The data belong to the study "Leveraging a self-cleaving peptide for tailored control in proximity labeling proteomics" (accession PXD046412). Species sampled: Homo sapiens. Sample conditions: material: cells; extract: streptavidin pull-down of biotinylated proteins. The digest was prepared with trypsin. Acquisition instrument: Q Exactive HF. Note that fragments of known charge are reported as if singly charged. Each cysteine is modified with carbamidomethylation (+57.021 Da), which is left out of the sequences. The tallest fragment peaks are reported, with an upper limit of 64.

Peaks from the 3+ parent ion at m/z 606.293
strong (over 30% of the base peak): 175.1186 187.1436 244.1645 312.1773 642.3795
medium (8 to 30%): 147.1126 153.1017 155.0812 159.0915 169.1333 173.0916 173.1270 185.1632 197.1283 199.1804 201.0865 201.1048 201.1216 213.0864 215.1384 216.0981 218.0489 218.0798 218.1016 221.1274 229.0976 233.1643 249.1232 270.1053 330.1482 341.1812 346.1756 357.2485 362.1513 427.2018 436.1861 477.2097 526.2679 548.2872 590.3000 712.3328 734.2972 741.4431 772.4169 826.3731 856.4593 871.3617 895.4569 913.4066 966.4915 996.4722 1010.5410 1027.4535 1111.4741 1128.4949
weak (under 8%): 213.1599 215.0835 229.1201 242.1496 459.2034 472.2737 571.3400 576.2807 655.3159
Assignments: 175.1186 = y1 +R, 312.1773 = y2 +H, 427.2018 = y3 +D, 526.2679 = y4 +V, 655.3159 = y5 +E, 712.3328 = y6 +G, 826.3731 = y7 +N, 913.4066 = y8 +S, 1027.4535 = y9 +N, 1128.4949 = y10 +T, 197.1283 = b2 +VP, 576.2807 = b5 +MTF, 1111.4741 = y10-NH3, 772.4169 = b7-H2O, 169.1333 = a2, 548.2872 = a5, 330.1482 = int PMT, 590.3000 = int PMTFI
Candidate sequences:
1. VPMTFITNSNGEVDHR (prob. 99%)
PTMs: none
Elemental formula: C77H121N23O26S
Theoretical neutral mass: 1815.8574 Da
Organism: Homo sapiens
Observed mass: 1815.857 Da